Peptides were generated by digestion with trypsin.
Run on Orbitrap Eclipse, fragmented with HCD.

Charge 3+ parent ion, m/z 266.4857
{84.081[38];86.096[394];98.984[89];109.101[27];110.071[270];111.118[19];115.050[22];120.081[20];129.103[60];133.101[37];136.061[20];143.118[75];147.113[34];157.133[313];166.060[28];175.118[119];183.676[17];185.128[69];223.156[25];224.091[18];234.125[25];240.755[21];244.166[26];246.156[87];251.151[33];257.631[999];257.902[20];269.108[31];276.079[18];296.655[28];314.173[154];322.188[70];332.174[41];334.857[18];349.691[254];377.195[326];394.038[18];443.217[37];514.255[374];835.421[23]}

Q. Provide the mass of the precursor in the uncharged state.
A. M = (m/z − 1.00728) × 3 = 796.435 Da.

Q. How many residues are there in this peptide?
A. 7 residues.

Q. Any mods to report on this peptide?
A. No, none to report.

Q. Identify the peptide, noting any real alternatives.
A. VALHMAR
Estimated probability: 0.99

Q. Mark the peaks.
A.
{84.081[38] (unknown);86.096[394] (immonium L/I);98.984[89] (unknown);109.101[27] (unknown);110.071[270] (immonium H);111.118[19] (unknown);115.050[22] (unknown);120.081[20] (unknown);129.103[60] (unknown);133.101[37] (unknown);136.061[20] (unknown);143.118[75] (a2);147.113[34] (unknown);157.133[313] (internal-AL-CO);166.060[28] (unknown);175.118[119] (y1);183.676[17] (unknown);185.128[69] (internal-AL);223.156[25] (internal-LH-CO);224.091[18] (unknown);234.125[25] (unknown);240.755[21] (unknown);244.166[26] (unknown);246.156[87] (y2);251.151[33] (internal-LH);257.631[999] (y4^2);257.902[20] (unknown);269.108[31] (internal-HM);276.079[18] (unknown);296.655[28] (unknown);314.173[154] (y5^2);322.188[70] (internal-ALH);332.174[41] (unknown);334.857[18] (unknown);349.691[254] (y6^2);377.195[326] (y3);394.038[18] (unknown);443.217[37] (unknown);514.255[374] (y4);835.421[23] (unknown)}

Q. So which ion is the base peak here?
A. The peak at m/z 257.631 is assigned to y4^2, which represents the last 4 residues (HMAR), charge 2+.

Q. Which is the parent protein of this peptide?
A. Lymphokine-activated killer T-cell-originated protein kinase (Pbk, G3HNI7), residues 146 to 152.

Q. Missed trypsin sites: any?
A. None were missed.